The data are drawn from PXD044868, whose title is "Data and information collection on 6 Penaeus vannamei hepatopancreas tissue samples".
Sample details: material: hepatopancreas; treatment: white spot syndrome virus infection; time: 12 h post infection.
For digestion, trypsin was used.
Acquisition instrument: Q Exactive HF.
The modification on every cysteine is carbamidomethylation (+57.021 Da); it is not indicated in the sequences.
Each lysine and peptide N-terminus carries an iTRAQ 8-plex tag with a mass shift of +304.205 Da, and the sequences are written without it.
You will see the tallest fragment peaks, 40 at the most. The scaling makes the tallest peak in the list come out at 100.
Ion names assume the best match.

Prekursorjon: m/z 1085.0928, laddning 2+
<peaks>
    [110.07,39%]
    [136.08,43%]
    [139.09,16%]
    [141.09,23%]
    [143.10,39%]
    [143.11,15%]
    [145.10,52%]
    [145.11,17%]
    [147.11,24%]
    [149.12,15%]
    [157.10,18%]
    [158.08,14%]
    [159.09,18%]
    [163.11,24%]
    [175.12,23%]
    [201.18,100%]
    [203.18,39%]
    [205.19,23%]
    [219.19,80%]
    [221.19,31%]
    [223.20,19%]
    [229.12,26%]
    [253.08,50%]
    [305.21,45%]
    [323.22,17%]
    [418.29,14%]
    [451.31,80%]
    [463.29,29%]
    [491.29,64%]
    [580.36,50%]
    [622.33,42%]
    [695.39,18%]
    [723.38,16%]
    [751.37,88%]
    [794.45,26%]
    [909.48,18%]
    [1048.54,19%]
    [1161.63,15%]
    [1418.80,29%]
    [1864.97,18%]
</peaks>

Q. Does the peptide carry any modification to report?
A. Modifications to report: none.

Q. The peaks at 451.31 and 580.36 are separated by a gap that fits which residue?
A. Here the gap is 129.05, a match for glutamate (E) with its residue mass of 129.04.

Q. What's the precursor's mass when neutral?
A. Take the m/z, subtract 1.00728, multiply what remains by 2, and you get 2168.171 Da.

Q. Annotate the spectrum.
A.
159.09	imm. W
451.31	y_1
463.29	a_1
491.29	b_1
580.36	y_2
622.33	b_2
695.39	y_3
723.38	a_3
751.37	b_3
794.45	y_4
909.48	y_5
1048.54	b_6
1161.63	b_7
1418.80	y_10

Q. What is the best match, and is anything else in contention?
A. WMEPTVLVDVDEK
Chance of being right: 99%

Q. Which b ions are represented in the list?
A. b1, b2, b3, b6 and b7.

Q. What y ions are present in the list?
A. y1, y2, y3, y4, y5 and y10.

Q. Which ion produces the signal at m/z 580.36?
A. That's y_2 at m/z 580.36, in other words the last 2 residues (EK), charge 1+.